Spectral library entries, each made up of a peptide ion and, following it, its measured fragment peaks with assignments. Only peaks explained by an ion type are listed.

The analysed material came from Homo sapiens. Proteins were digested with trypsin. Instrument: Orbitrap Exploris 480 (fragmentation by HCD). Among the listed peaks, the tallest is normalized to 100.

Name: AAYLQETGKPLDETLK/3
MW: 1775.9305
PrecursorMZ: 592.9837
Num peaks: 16
129.102 36 y1-18
136.076 100 imm. Y
143.082 28 b2
147.113 19 y1
306.145 16 b3
408.229 18 y7^2+
605.315 22 y5
615.831 34 y11^2+
670.857 35 y12-18^2+
671.349 29 y12-17^2+
676.329 15 b6
679.862 37 y12^2+
736.404 76 y13^2+
815.452 50 y7
817.935 63 y14^2+
853.457 16 y15^2+
Conf.: high